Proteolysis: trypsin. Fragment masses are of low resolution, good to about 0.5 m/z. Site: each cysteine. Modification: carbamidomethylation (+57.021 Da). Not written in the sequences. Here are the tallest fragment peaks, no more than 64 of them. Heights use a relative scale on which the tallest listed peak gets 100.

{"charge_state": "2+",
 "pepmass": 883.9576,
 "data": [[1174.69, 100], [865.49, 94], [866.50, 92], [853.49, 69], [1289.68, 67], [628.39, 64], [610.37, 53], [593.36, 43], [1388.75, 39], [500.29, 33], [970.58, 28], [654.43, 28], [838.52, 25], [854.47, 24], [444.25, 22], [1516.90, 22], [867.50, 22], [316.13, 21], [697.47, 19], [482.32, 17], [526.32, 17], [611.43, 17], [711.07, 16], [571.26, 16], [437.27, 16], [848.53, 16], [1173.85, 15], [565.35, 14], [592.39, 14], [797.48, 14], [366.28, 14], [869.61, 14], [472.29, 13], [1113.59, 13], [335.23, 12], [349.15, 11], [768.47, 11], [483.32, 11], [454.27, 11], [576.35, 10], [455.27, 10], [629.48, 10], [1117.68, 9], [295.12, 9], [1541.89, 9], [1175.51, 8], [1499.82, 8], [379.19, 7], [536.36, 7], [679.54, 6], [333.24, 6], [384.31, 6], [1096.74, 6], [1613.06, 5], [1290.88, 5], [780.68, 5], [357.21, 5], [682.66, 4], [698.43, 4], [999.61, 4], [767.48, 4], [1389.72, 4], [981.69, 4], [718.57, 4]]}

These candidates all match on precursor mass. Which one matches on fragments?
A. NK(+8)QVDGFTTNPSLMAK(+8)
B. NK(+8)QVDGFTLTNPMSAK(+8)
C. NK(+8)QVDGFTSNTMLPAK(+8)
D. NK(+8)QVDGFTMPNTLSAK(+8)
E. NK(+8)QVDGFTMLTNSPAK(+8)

A

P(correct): 99%
Peaks accounted for:
| m/z | ion |
|---|---|
| 357.21 | y3 |
| 379.19 | b3 |
| 500.29 | b9^2 |
| 565.35 | a5 |
| 576.35 | b5-NH3 |
| 593.36 | b5 |
| 654.43 | y6 |
| 768.47 | y7 |
| 797.48 | b7 |
| 869.61 | y8 |
| 970.58 | y9 |
| 981.69 | b9-H2O |
| 999.61 | b9 |
| 1113.59 | b10 |
| 1117.68 | y10 |
| 1174.69 | y11 |
| 1175.51 | y11+i |
| 1289.68 | y12 |
| 1388.75 | y13 |
| 1389.72 | y13+i |
| 1499.82 | y14-NH3 |
| 1516.90 | y14 |
| 1541.89 | b14 |